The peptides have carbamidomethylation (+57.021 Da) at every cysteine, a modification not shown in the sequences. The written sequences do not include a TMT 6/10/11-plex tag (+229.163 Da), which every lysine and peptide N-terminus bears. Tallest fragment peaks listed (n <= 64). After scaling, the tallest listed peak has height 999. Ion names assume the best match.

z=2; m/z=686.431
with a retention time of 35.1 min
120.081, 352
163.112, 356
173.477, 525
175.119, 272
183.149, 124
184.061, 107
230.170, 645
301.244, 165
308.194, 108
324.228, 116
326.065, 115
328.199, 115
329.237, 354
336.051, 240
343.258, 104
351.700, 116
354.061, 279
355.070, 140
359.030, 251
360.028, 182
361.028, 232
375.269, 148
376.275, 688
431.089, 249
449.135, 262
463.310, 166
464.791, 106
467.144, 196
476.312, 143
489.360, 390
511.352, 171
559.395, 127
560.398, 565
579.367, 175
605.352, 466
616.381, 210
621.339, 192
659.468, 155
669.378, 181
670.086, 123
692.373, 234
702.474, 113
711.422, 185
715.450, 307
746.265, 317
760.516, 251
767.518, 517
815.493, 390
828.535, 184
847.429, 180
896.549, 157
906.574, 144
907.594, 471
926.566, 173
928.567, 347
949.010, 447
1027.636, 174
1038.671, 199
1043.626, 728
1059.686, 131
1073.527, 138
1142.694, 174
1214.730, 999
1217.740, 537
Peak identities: y1 +R at 175.12 | y7 at 767.52 | y8 +E at 896.55 | y9 +F at 1043.63 | b1 +V at 329.24 | b2 +F at 476.31 | b3 +E at 605.35 | b5 +PI at 815.49 | b6 +L at 928.57 | b7 +V at 1027.64 | y3-NH3 at 328.20 | a1 at 301.24 | internal PIL at 324.23 | imm. F at 120.08 | cleaved tag at 230.17
Shortlist:
1) VFEPILVIGR, 99%
Formula: C63[13C]4H111N14[15N]O15 | Theoretical neutral mass: 1370.8489 Da | Intensity explained: 29% | Backbone bonds with an ion: 7 of 9 | Species: Chlamydomonas reinhardtii | Precursor neutral mass: 1370.847 Da | Order not fixed by the main ion series: P4-I5, I8-G9

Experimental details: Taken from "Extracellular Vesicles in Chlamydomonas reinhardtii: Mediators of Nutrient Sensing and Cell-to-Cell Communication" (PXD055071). The sample analysed here came from Chlamydomonas reinhardtii. Protease: trypsin. Instrument: Orbitrap Fusion, HCD.